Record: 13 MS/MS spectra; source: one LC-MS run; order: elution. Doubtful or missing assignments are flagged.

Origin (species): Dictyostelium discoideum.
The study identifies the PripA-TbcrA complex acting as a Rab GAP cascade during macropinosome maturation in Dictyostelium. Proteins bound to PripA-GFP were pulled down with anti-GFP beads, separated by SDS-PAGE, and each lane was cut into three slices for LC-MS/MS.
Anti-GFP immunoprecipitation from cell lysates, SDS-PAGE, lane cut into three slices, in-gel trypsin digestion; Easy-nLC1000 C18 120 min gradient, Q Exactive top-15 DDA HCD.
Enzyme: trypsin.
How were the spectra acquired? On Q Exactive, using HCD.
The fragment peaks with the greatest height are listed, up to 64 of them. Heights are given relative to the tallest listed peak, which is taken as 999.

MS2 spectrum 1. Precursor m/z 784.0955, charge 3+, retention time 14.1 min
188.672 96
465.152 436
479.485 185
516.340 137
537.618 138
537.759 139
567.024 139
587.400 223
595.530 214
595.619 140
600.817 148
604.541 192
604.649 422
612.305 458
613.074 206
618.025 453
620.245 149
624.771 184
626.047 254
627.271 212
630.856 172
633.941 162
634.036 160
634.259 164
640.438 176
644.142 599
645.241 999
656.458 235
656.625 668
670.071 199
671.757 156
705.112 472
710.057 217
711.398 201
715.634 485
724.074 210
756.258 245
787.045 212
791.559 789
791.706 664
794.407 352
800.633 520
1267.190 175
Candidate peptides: no confident match

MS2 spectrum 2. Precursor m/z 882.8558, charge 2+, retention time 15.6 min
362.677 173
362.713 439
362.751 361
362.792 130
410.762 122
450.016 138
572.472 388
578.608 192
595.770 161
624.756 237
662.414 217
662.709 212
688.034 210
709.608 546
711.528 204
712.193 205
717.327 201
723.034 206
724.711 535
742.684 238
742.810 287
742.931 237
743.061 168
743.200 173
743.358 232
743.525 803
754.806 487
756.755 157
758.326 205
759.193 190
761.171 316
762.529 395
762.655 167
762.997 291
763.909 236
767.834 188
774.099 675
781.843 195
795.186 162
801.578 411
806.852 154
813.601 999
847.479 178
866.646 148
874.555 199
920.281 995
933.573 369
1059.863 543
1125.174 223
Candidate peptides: unassigned

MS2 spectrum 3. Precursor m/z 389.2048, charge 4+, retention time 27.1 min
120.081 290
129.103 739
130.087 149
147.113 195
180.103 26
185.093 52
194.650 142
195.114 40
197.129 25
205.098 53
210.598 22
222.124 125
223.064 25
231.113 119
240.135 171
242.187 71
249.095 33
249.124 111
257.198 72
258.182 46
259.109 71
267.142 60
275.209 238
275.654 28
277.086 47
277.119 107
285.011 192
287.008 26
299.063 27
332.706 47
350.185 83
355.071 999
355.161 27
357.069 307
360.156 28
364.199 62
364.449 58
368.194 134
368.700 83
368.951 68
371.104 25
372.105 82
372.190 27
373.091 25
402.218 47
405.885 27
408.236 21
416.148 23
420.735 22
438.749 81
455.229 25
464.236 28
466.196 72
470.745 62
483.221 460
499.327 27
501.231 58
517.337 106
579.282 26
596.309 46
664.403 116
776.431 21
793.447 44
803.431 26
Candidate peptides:
#1 EKQDLM[Oxidation]EFEIKK (99%)
Precursor mass error: +6.0 ppm; Share of listed intensity explained: 49%; Bond coverage: 8 of 11; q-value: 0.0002; Protein match: PH domain-containing protein DDB_G0275795 (DDB_G0275795, Q1ZXL0); Residues: 496-507
Annotated peaks: 120.081 is immonium F, 129.103 is y1-H2O, 130.087 is y1-NH3, 147.113 is y1, 185.093 is b3-NH3²⁺, 194.650 is y3²⁺, 240.135 is b2-H2O, 257.198 is y2-H2O, 258.182 is y2-NH3, 275.209 is y2, 332.706 is y5²⁺, 368.194 is b3-H2O, 372.190 is internal KQD, 438.749 is y7-CH4SO²⁺, 470.745 is y7²⁺, 483.221 is b4-H2O, 499.327 is y4-H2O, 501.231 is b4, 517.337 is y4, 596.309 is b5-H2O, 664.403 is y5, 793.447 is y6

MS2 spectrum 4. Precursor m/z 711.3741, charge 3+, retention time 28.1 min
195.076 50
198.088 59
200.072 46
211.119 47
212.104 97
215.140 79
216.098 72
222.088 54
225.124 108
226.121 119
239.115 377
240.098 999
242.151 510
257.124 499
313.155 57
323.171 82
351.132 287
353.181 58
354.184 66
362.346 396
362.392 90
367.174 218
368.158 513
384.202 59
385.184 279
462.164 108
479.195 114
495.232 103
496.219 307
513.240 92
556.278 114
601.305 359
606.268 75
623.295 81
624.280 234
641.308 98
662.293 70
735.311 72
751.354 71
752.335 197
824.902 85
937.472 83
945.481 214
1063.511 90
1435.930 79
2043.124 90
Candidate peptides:
#1 QQQQQQNDLDIYKLEIK (90%)
Precursor mass error: +4.5 ppm; Share of listed intensity explained: 51%; Bond coverage: 4 of 16; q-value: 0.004; Protein match: DNA ligase 4 (lig4, Q54CR9); Residues: 364-380
Annotated peaks: 239.115 is b2-H2O, 240.098 is b2-NH3, 257.124 is b2, 367.174 is b3-H2O, 368.158 is b3-NH3, 385.184 is b3, 495.232 is b4-H2O, 496.219 is b4-NH3, 513.240 is b4, 623.295 is b5-H2O, 624.280 is b5-NH3, 641.308 is b5, 751.354 is b6-H2O, 752.335 is b6-NH3

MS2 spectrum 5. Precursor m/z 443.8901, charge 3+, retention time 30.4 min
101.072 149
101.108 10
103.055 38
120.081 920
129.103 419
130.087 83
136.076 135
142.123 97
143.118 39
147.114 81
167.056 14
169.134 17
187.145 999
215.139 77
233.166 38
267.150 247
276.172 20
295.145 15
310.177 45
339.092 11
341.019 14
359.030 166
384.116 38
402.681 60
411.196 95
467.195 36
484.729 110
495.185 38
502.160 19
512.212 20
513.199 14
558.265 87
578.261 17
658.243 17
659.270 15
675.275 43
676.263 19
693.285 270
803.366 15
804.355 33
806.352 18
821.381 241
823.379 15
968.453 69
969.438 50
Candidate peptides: unidentified

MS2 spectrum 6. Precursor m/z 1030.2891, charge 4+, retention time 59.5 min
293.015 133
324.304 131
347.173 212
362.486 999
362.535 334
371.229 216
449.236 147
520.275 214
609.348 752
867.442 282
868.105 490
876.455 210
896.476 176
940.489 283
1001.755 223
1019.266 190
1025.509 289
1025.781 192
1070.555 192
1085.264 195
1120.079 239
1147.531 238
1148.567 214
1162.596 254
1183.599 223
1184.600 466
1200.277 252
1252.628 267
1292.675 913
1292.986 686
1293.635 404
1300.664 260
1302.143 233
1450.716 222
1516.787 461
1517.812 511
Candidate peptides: not identified

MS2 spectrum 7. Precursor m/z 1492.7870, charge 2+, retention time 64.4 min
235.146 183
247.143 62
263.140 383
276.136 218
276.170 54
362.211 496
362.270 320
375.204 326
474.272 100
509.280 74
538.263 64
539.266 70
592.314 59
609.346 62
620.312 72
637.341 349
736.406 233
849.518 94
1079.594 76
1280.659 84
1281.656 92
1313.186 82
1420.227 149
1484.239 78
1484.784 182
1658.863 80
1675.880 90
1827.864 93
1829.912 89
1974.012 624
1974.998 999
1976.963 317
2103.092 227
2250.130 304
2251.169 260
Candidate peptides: no confident match

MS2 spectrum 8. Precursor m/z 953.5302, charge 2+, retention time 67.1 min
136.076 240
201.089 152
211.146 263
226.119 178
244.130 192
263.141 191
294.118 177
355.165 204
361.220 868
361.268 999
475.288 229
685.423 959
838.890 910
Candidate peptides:
#1 DKEFFDQVVLPLVQTK (60%)
Annotated peaks: 226.119 is b2-H2O, 244.130 is b2, 355.165 is b3-H2O, 475.288 is y4, 685.423 is y6

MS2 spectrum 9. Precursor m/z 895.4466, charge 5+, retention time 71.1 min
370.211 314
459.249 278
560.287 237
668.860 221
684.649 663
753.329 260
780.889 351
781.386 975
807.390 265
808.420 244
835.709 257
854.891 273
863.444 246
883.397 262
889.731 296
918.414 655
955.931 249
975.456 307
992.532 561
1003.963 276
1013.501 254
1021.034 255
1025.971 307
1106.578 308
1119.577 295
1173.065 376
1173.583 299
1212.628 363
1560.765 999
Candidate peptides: unidentified

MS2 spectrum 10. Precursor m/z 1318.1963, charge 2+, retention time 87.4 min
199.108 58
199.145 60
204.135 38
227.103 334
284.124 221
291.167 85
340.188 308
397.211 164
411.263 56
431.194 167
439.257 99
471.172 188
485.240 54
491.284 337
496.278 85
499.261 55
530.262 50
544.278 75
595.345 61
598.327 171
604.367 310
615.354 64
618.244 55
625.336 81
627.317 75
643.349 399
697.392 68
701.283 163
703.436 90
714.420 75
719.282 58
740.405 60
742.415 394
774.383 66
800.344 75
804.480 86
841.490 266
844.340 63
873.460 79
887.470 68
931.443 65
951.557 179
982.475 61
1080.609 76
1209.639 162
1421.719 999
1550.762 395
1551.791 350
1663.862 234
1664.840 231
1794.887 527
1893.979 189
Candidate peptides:
#1 VVFGPELVMLEPDEEFTVLSLSGK (99%)
Precursor mass error: +10.5 ppm; Share of listed intensity explained: 64%; Bond coverage: 13 of 23; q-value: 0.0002; Protein match: Major vault protein beta (mvpB, P54659); Residues: 481-504
Annotated peaks: 199.108 is internal PE-CO, 199.145 is b2, 204.135 is y2, 227.103 is internal PE, 284.124 is internal GPE, 291.167 is y3, 340.188 is internal PEL, 397.211 is internal GPEL, 431.194 is internal FGPE, 439.257 is internal PELV, 471.172 is internal EPDE, 491.284 is y5, 604.367 is y6, 618.244 is internal PDEEF, 703.436 is y7, 714.420 is a7, 742.415 is b7, 804.480 is y8, 841.490 is b8, 951.557 is y9, 1209.639 is y11, 1421.719 is y13, 1550.762 is y14, 1794.887 is y16

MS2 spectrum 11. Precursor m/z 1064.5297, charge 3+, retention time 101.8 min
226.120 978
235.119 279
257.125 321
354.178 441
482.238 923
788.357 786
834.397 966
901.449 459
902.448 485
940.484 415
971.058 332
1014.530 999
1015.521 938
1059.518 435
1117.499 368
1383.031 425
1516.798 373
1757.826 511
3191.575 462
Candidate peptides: no confident match

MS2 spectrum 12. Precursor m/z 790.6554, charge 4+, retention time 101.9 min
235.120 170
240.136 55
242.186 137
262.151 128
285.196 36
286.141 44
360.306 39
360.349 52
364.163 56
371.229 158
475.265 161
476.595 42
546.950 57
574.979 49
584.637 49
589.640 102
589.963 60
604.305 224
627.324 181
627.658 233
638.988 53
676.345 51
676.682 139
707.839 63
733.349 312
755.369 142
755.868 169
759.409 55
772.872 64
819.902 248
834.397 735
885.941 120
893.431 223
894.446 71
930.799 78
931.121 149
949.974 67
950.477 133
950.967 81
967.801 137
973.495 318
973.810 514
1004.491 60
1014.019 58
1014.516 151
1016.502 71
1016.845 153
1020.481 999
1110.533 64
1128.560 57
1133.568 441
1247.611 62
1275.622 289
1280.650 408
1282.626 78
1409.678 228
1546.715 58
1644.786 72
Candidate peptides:
#1 IKELESSRPVETFPHEFLWTEEVNSR (90%)
Precursor mass error: +8.0 ppm; Share of listed intensity explained: 51%; Bond coverage: 12 of 25; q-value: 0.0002; Protein match: PH domain-containing protein DDB_G0275795 (DDB_G0275795, Q1ZXL0); Residues: 568-593
Annotated peaks: 235.120 is internal PH, 242.186 is b2, 262.151 is y2, 364.163 is internal PHE, 371.229 is b3, 475.265 is y4, 604.305 is y5, 627.324 is b16³⁺, 627.658 is b16³⁺ M+1, 676.345 is b17³⁺, 733.349 is y6, 834.397 is y7, 1014.019 is b17²⁺, 1020.481 is y8, 1133.568 is y9, 1280.650 is y10, 1409.678 is y11, 1546.715 is y12

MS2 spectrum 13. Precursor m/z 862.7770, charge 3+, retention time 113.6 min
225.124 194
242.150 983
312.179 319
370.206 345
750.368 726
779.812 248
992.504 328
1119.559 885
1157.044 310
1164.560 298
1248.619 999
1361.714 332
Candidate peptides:
#1 IQQIEELENQLEQQLYQFHR (90%)
Precursor mass error: +8.4 ppm; Share of listed intensity explained: 85%; Bond coverage: 7 of 19; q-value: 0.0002; Protein match: PH domain-containing protein DDB_G0275795 (DDB_G0275795, Q1ZXL0); Residues: 710-729
Annotated peaks: 225.124 is b2-NH3, 242.150 is b2, 312.179 is y2, 370.206 is b3, 750.368 is y5, 1119.559 is y8, 1164.560 is y18-NH3²⁺, 1248.619 is y9, 1361.714 is y10